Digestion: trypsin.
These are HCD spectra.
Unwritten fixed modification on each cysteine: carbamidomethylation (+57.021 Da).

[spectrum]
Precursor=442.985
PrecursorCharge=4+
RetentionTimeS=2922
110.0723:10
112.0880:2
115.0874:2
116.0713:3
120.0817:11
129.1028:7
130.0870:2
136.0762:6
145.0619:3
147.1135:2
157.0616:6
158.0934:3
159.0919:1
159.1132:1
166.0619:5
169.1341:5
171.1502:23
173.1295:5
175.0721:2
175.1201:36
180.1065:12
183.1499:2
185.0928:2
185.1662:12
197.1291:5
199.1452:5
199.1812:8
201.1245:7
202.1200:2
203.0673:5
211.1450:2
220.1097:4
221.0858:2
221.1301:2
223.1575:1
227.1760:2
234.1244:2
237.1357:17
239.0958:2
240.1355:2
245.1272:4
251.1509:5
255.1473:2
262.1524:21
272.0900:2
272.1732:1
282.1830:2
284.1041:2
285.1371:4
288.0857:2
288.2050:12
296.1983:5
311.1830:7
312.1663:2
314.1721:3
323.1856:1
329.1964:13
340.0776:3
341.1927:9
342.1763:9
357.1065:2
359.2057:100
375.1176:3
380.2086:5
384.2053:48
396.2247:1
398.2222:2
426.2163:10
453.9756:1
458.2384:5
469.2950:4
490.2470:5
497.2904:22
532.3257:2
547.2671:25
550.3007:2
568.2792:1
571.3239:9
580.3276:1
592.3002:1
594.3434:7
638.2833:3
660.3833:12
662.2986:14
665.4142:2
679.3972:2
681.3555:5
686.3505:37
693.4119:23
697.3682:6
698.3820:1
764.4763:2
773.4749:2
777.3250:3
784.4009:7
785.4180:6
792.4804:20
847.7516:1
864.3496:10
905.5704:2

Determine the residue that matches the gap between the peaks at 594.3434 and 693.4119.
A residue mass of 99.0684, that of valine (V), matches the observed gap of 99.0685.

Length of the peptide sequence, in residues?
Peptide length = 16 residues.

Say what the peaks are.
ion	m/z
y1	175.1201
y2	262.1524
y3	359.2057
y3²⁺	180.1065
y4	490.2470
y5	547.2671
y6	662.2986
y7	777.3250
y8	864.3496
b2	237.1357
b3	384.2053
b4	497.2904
b5	594.3434
b6	693.4119
b7	792.4804
b8	905.5704
y1-NH3	158.0934
y2-NH3	245.1272
y3-H2O	341.1927
y3-NH3	342.1763
a4	469.2950
a6	665.4142
int. PV-CO	169.1341
int. VV-CO	171.1502
int. IS-CO	173.1295
int. SD-CO	175.0721
int. LP-CO	183.1499
int. PS	185.0928
int. PV	197.1291
int. VV	199.1452
int. IS	201.1245
int. SD	203.0673
int. LP	211.1450
int. HF	285.1371
int. DN[+0.9840]G	288.0857
int. PVV	296.1983
int. SDN[+0.9840]G	375.1176
int. HFL	398.2222
imm. H	110.0723
imm. R-NH3	112.0880
imm. F	120.0817

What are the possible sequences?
{"VHFLPVVISDN[+0.9840]GMPSR": "99%"}

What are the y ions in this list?
y1, y2, y3, y4, y5, y6, y7 and y8.

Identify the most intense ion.
You are looking at y3 at m/z 359.2057, which corresponds to the last 3 residues (PSR), charge 1+.

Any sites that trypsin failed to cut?
Zero.